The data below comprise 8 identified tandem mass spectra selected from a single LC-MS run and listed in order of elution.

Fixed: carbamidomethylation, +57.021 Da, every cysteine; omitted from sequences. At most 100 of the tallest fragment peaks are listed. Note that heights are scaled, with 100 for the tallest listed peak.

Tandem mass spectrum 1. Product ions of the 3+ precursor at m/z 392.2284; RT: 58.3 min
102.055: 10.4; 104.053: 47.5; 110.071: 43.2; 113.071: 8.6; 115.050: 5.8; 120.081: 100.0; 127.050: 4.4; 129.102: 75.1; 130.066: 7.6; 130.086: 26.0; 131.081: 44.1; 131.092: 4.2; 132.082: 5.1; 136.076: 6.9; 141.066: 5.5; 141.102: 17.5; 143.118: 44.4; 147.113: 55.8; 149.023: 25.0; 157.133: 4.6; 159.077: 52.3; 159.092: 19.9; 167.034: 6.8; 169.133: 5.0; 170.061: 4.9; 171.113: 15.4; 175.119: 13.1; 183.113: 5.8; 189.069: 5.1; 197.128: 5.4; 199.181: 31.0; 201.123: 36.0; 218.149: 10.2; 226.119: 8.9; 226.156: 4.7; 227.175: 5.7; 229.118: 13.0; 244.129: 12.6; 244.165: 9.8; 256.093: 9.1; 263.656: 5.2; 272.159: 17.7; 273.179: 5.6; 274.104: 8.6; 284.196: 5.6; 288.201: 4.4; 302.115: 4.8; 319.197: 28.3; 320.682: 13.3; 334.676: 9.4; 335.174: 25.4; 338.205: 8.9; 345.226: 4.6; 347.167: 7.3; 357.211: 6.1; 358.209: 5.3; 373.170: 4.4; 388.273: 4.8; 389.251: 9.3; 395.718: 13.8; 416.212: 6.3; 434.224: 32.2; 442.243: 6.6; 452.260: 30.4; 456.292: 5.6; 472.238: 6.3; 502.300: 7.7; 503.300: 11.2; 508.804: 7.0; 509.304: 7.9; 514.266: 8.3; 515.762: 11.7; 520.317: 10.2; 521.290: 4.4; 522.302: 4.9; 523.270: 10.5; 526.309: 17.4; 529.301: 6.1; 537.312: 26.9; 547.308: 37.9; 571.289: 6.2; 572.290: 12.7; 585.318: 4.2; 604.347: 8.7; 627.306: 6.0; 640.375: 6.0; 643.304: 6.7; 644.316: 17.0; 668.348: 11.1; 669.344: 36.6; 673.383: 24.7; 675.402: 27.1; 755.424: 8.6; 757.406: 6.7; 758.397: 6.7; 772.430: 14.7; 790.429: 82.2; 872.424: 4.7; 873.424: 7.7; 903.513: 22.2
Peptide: TGLIDKIDTAK (0.99)
Backbone bonds with an ion: 10 of 10
Interpreted peaks:
y7 790.43
y1-H2O 129.10
y1 147.11
b2 159.08
a2 131.08
y5 547.31
y2-NH3 201.12
y4 434.22
y8 2+ 452.26
y3 319.20
y6 675.40
y10 2+ 537.31
y1-NH3 130.09
y8 903.51
b3 272.16
y7 2+ 395.72
y2 218.15
a3 244.17
y6 2+ 338.21
y9 2+ 13C 509.30
y9 2+ 508.80
y4-H2O 416.21
int DKID 472.24
y5-H2O 529.30
int IDK 357.21
int GLI 284.20
b2-H2O 141.07

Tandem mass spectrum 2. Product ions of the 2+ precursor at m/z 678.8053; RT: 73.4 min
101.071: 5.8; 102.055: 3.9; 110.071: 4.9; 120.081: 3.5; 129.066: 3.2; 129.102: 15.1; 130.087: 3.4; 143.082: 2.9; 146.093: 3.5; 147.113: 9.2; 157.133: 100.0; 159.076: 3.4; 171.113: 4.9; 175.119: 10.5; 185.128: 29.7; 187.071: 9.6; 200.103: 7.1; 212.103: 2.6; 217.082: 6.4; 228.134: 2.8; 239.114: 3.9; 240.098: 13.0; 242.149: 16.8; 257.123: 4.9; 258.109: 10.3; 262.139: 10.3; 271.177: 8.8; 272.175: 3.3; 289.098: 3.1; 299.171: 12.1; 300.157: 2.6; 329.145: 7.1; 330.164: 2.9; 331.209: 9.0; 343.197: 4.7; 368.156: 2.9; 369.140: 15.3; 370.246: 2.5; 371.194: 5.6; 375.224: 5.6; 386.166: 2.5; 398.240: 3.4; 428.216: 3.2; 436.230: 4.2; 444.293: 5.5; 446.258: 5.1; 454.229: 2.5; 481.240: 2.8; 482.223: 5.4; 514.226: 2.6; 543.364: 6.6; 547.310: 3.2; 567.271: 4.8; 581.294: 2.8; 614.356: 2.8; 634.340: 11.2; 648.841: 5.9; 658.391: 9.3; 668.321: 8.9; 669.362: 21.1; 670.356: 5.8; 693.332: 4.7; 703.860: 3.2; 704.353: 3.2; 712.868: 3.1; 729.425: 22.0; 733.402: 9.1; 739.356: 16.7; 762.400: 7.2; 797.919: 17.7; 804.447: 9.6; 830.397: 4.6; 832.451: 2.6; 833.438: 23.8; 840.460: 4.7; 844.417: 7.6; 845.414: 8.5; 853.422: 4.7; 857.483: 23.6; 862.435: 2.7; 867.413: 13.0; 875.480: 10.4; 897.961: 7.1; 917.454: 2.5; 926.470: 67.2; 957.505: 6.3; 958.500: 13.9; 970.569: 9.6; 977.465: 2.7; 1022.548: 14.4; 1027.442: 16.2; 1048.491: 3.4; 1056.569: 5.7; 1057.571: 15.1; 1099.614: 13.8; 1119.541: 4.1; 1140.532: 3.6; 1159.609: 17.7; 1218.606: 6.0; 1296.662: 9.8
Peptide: TDICQATMNFR (0.90)
Backbone bonds with an ion: 8 of 10
Interpreted peaks:
y6 739.36
y8 1027.44
y7 867.41
y1 175.12
y5 668.32
b2 217.08
Imm-Q 101.07
y4 567.27
y3 436.23
y9 1140.53
Imm-F 120.08
b3 330.16
y8 2+ 514.23
Apparently also in the isolation window: ALGEAAVQHHFAAVSTALDK, 3+, precursor 679.36. Ions: y1 147.11, b2 185.13, b3 242.15, y2 262.14, b4 371.19, y3 375.22, y4 446.26, y5 547.31, y6 634.34, y8 804.45, y9 875.48, y10 1022.55, y11 1159.61, y12 1296.66

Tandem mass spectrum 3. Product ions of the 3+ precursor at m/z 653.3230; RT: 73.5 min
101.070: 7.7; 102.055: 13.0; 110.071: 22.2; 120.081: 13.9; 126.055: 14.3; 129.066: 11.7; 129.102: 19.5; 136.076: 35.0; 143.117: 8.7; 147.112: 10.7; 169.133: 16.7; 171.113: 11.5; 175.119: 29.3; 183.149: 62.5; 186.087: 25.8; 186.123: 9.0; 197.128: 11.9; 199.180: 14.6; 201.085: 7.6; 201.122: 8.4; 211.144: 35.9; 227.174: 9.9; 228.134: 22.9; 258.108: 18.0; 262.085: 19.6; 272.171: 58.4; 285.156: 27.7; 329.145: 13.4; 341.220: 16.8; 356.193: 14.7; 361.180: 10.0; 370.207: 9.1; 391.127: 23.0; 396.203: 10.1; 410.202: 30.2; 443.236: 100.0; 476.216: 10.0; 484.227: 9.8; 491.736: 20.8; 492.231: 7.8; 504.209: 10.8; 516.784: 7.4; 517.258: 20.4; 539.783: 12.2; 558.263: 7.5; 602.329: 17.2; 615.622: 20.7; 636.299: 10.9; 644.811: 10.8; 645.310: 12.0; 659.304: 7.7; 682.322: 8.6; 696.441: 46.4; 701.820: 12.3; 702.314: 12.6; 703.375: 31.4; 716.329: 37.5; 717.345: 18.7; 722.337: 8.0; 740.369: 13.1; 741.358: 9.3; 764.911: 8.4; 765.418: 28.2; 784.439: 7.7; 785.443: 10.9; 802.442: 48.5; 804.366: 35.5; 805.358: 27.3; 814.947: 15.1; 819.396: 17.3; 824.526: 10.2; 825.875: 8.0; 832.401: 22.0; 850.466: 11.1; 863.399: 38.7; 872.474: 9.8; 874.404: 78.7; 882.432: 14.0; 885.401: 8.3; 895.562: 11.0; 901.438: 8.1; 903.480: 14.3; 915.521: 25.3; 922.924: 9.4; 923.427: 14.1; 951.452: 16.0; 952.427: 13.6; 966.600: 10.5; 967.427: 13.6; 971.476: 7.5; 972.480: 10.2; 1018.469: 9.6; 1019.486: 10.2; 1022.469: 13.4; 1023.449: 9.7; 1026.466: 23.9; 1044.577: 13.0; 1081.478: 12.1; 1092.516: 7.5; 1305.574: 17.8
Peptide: IPPSIETGHYFGTDPNGR (0.90)
Backbone bonds with an ion: 10 of 17
Interpreted peaks:
y4 443.24
y16 2+ 874.40
a2 183.15
y8 863.40
y7 716.33
b2 211.14
Imm-Y 136.08
y1 175.12
y9 1026.47
Imm-H 110.07
y17 3+ 615.62
y17 2+ 13C 923.43
Imm-F 120.08
Imm-E 102.06
y17 2+ 922.92
y15 2+ 825.88
y6 659.30
y5 558.26
Apparently also in the isolation window: M[+15.9949]NEIVTQIADR, 2+, precursor 653.32. Ions: b2 262.09, y3 361.18, b3 391.13, b4 504.21, y5 602.33, y6 703.38, y7 802.44, y8 915.52

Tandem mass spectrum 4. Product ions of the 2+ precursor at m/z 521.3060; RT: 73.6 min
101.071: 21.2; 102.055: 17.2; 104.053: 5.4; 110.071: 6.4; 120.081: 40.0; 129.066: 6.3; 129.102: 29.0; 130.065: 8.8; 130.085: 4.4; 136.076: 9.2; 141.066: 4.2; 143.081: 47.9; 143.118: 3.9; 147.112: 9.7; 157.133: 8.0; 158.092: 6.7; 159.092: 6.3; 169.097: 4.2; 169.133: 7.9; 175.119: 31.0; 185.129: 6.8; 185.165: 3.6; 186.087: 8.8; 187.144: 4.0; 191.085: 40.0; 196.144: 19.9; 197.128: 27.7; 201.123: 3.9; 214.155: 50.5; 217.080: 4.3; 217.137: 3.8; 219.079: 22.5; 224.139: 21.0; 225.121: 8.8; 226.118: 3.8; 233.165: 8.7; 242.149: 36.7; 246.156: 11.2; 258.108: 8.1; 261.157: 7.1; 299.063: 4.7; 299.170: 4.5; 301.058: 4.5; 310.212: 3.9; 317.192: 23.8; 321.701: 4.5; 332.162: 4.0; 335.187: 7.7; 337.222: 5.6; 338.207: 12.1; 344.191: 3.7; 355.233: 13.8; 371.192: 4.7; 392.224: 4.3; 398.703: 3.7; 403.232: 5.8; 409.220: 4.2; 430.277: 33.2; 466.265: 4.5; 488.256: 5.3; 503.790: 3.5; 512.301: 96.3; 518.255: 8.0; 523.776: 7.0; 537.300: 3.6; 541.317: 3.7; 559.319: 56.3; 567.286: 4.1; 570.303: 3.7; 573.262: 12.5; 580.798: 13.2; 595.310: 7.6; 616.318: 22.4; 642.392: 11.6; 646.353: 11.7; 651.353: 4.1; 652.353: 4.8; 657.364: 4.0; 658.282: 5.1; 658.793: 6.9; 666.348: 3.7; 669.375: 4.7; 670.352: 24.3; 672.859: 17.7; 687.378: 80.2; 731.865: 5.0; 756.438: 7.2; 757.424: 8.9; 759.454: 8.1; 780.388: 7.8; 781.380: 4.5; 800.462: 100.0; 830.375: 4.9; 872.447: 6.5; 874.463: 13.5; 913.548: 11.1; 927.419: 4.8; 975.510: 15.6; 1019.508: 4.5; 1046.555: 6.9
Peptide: QLLQELAAR (0.99)
Backbone bonds with an ion: 8 of 8
Interpreted peaks:
y7 800.46
prec-H2O 2+ 512.30
y6 687.38
y5 559.32
a2 214.16
int AA 143.08
b2 242.15
y4 430.28
y1 175.12
y6-NH3 670.35
y3 317.19
a1 101.07
b2-H2O 224.14
Imm-E 102.06
b3 355.23
b3-NH3 338.21
y2 246.16
y8 913.55
b2-NH3 225.12
int QE 258.11
int LA-CO 157.13
y6-H2O 2+ 335.19
b5-NH3 595.31
int LA 185.13
y1-NH3 158.09
b3-H2O 337.22
int LQE 371.19
b4-NH3 466.27
y7-NH3 2+ 392.22
y6 2+ 344.19
Apparently also in the isolation window: SMLANATDIKDLDR, 3+, precursor 521.60. Ions: b2 219.08, b3 332.16, y3 403.23, y4 518.26, y5 646.35, y7 874.46, y8 975.51

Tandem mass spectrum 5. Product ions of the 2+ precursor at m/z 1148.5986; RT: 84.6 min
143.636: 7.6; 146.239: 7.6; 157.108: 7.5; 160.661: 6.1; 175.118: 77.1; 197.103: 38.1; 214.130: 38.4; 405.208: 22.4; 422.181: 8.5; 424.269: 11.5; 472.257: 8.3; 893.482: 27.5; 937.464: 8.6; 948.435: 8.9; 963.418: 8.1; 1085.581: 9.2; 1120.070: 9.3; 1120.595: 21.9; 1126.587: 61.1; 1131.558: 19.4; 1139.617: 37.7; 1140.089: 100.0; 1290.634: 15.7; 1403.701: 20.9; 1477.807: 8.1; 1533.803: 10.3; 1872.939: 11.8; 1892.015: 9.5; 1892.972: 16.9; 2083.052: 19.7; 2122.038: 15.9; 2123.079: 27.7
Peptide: GRPLPTAAELGATLQSAQETER (0.90)
Backbone bonds with an ion: 8 of 21
Interpreted peaks:
prec-NH3 2+ 1140.09
y1 175.12
b2 214.13
b2-NH3 197.10
b9 893.48
y3 405.21
y13 1403.70
y20 2083.05
b21 2122.04
y12 1290.63
y18 1872.94
b4 424.27
b19 1892.02
y21 2+ 1120.07
y8 948.44
y1-H2O 157.11

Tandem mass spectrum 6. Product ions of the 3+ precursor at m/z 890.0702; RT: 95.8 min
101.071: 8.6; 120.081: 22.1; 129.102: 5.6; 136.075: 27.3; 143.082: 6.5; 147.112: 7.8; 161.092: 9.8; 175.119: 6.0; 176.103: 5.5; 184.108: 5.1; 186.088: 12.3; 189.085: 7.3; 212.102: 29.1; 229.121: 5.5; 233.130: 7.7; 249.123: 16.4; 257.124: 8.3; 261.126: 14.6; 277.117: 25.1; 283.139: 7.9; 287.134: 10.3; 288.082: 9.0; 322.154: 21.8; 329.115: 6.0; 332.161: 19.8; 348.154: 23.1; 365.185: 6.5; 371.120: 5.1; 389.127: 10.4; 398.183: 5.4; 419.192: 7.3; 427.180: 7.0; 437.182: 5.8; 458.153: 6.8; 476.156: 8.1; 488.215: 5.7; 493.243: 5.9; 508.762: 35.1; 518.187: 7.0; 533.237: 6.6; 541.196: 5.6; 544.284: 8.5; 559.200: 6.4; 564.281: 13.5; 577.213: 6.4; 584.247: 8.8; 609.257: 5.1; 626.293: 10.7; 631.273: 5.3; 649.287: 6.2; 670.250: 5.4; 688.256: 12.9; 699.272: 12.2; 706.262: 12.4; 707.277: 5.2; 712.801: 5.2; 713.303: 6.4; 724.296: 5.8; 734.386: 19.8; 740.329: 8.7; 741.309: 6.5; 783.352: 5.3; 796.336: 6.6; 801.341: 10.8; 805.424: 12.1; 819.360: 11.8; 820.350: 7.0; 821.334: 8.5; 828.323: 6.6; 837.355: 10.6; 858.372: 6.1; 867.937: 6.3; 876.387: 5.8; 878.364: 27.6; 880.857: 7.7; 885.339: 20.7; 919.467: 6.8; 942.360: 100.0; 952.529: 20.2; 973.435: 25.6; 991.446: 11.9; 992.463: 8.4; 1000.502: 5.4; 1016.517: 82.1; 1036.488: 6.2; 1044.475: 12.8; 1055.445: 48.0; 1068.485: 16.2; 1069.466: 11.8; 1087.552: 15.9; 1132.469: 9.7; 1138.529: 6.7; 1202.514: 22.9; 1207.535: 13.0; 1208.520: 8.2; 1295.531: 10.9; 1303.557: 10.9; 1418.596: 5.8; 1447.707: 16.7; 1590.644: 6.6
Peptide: LDPNWNGGDYYTGQAPNAGLAQAM[+15.9949]K (0.99)
Backbone bonds with an ion: 13 of 24
Interpreted peaks:
y10 1016.52
y10 2+ 508.76
Imm-Y 136.08
y7 734.39
y11 1087.55
y5 564.28
y8 805.42
b11 1295.53
b5 626.29
b8-NH3 837.36
int TGQ 287.13
b10 1132.47
b6 740.33
Imm-Q 101.07
y11 2+ 544.28
int GQA 257.12
int APN 283.14
y1 147.11
y9 919.47
y3 365.19
y4 493.24
y1-H2O 129.10
int PNW 398.18

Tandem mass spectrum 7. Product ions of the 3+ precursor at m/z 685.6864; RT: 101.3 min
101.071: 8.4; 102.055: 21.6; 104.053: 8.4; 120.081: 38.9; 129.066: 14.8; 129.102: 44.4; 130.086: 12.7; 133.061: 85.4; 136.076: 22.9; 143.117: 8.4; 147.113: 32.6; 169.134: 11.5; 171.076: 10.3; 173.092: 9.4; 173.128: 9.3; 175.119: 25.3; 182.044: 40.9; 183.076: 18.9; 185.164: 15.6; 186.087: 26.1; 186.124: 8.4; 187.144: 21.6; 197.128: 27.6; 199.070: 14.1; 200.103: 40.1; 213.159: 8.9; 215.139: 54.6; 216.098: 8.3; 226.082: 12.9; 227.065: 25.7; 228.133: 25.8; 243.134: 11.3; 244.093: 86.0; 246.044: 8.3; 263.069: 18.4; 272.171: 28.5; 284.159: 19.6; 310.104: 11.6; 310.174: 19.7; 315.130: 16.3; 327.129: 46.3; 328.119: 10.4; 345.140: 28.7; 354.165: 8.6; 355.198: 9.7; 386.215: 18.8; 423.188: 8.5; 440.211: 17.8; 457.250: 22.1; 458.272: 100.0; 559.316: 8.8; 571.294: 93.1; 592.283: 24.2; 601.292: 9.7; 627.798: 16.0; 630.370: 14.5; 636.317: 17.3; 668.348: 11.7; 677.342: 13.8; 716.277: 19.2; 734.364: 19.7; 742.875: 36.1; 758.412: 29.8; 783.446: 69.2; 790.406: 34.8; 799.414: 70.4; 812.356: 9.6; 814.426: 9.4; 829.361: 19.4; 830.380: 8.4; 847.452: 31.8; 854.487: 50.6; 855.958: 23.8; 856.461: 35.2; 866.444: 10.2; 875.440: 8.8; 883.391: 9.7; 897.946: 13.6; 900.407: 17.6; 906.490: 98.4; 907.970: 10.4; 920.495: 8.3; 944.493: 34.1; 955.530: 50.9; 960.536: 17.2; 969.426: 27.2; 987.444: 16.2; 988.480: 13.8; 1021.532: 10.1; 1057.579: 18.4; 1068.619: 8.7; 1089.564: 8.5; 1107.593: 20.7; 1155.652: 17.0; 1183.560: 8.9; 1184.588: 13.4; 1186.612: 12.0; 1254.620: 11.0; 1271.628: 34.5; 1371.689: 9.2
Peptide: AQGSEENIASLTAVINANPR (0.99)
Backbone bonds with an ion: 15 of 19
Interpreted peaks:
y5 571.29
y7 783.45
y9 955.53
y8 854.49
b4-NH3 327.13
b2 200.10
y16 2+ 856.46
y16-H2O 2+ 847.45
y2 272.17
b10-H2O 969.43
y1 175.12
y4 457.25
Imm-E 102.06
b8 829.36
b7 716.28
b2-NH3 183.08
y3 386.22
b9 900.41
y11 1155.65
b10 987.44
b13-H2O 1254.62
b9-NH3 883.39
b8-NH3 812.36
b14 1371.69
b12-H2O 1183.56
y10 1068.62
Imm-Q 101.07

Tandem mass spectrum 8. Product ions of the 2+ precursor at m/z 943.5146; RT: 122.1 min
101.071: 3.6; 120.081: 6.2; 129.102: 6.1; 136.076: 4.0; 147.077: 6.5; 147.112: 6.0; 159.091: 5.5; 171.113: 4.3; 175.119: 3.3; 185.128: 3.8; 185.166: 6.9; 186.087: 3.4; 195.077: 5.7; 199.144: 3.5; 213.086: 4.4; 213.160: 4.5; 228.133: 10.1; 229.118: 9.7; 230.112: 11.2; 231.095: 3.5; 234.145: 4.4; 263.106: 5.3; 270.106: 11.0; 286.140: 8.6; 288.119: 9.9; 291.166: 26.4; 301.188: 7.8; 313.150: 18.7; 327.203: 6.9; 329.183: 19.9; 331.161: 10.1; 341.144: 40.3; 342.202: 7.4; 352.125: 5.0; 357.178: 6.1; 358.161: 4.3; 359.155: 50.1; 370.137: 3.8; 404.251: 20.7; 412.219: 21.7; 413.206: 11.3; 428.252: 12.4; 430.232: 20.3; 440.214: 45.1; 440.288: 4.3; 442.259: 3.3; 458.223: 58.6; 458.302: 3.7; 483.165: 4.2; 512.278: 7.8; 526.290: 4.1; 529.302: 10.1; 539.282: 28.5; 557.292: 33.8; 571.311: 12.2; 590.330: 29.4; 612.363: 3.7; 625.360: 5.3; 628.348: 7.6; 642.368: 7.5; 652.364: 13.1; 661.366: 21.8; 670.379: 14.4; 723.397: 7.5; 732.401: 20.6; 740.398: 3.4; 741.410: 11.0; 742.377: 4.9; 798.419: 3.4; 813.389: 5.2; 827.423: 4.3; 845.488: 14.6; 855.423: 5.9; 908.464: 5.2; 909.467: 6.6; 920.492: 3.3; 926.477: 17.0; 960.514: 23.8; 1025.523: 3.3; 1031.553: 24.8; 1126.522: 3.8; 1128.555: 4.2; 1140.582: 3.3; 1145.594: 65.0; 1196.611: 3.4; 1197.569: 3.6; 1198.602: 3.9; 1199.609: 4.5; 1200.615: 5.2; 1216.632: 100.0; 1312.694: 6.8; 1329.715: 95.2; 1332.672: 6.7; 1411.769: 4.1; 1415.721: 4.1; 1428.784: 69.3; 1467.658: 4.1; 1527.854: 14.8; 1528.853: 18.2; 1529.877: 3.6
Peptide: ETGAVVLANADLAAWLGSK (0.90)
Backbone bonds with an ion: 17 of 18
Interpreted peaks:
y12 1216.63
y13 1329.72
y14 1428.78
y11 1145.59
b5 458.22
b4 359.16
b5-H2O 440.21
b4-H2O 341.14
b6 557.29
y5 590.33
b6-H2O 539.28
y3 291.17
y10 1031.55
y9 960.51
y6 661.37
y4 404.25
y7 732.40
a5 430.23
int TGAV 329.18
y15 13C 1528.85
y15 1527.85
y8 845.49
b7 670.38
b7-H2O 652.36
int TGA 230.11
b8 741.41
b3-H2O 270.11
int GAV 228.13
a4 331.16
b3 288.12
int DL 229.12
b8-H2O 723.40
int GAVV 327.20
int VL-CO 185.17
y13-NH3 1312.69
b10-NH3 909.47
y1-H2O 129.10
y1 147.11
Imm-W 159.09
y12-NH3 13C 1200.62
int VL 213.16
y12-NH3 1199.61
y2 234.15
b2-H2O 213.09
int AV 171.11
y14-NH3 1411.77
int LA 185.13
int VV 199.14
b2 231.10
int AN 186.09

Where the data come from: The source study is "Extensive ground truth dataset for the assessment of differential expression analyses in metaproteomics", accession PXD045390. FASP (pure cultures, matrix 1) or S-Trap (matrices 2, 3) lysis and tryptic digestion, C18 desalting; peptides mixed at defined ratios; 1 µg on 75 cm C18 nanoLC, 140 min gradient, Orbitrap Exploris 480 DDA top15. Digestion was done with trypsin. Precursors were fragmented using HCD; instrument: Orbitrap Exploris 480.